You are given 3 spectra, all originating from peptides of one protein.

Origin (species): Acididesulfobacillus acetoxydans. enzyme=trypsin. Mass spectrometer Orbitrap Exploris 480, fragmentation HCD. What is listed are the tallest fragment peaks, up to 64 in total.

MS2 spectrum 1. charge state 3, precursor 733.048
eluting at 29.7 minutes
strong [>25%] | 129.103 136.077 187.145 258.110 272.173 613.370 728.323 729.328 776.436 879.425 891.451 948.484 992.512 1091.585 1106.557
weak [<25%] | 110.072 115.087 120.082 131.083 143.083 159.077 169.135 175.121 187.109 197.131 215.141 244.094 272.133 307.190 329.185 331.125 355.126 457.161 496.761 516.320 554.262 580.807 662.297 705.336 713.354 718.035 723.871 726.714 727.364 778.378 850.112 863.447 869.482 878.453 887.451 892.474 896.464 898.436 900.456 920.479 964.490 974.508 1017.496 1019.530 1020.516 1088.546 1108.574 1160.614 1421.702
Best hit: TLSDHPVELVSAGDYPEVLR
Estimated confidence: 0.99
Peaks accounted for: 175.121 = y1 +R, 516.320 = y4 +EVL, 613.370 = y5 +P, 307.190 = y5^2+, 776.436 = y6 +Y, 948.484 = y8 +GD, 1019.530 = y9 +A, 1106.557 = y10 +S, 215.141 = b2 +TL, 554.262 = b5 +SDH, 879.425 = b8 +PVE, 992.512 = b9 +L, 496.761 = b9^2+, 1091.585 = b10 +V, 1421.702 = b14, 1088.546 = y10-H2O, 197.131 = b2-H2O, 974.508 = b9-H2O, 1160.614 = b11-H2O, 580.807 = b11-H2O^2+, 187.145 = a2, 727.364 = parent-NH3^3+, 131.083 = int. SA-CO, 159.077 = int. SA, 187.109 = int. VS, 244.094 = int. AGD, 331.125 = int. SAGD, 110.072 = imm. H, 136.077 = imm. Y
Looks chimeric with: AADVGADLVGKVEAGIPEDDPR (3+, m/z 732.04): 143.083 = b2, 258.110 = b3, 272.173 = y2, 713.354 = b8, 728.323 = y6, 898.436 = y8

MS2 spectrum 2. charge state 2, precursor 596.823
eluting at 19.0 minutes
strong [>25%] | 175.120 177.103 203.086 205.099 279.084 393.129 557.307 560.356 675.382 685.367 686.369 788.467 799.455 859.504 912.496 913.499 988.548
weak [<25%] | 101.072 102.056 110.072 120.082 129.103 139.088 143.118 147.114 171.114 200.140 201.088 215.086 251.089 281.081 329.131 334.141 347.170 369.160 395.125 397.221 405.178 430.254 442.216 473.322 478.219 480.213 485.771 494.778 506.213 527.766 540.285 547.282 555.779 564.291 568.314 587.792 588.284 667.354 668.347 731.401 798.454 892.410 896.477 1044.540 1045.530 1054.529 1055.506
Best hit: GFEALDSGLRK
Estimated confidence: 0.99
Peaks accounted for: 147.114 = y1 +K, 473.322 = y4 +GLR, 560.356 = y5 +S, 675.382 = y6 +D, 788.467 = y7 +L, 859.504 = y8 +A, 430.254 = y8^2+, 988.548 = y9 +E, 494.778 = y9^2+, 568.314 = y10^2+ +F, 205.099 = b2 +GF, 334.141 = b3 +E, 405.178 = b4 +A, 129.103 = y1-H2O, 485.771 = y9-H2O^2+, 177.103 = a2, 102.056 = imm. E, 120.082 = imm. F

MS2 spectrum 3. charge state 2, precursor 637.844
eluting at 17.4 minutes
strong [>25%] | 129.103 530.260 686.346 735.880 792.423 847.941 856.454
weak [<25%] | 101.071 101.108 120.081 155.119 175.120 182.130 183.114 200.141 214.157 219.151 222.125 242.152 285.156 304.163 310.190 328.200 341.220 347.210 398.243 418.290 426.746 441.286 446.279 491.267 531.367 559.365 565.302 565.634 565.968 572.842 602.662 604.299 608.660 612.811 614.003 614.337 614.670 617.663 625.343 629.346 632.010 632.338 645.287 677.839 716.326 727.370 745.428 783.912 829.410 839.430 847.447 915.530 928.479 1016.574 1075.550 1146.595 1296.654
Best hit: KAFVLADPEER
Estimated confidence: 0.99
Peaks accounted for: 175.120 = y1 +R, 304.163 = y2 +E, 530.260 = y4 +PE, 645.287 = y5 +D, 716.326 = y6 +A, 829.410 = y7 +L, 928.479 = y8 +V, 1075.550 = y9 +F, 1146.595 = y10 +A, 200.141 = b2 +KA, 347.210 = b3 +F, 446.279 = b4 +V, 559.365 = b5 +L, 745.428 = b7 +AD, 182.130 = b2-H2O, 183.114 = b2-NH3, 101.108 = a1, 531.367 = a5, 120.081 = imm. F

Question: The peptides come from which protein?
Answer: Glycine--tRNA ligase beta subunit (glyS, A0A8S0VYY1).

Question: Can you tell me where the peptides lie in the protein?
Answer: TLSDHPVELVSAGDYPEVLR (190-209), KAFVLADPEER (210-220), GFEALDSGLRK (511-521).

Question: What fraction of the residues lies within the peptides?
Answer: Out of 700 residues, 42; that is 6%.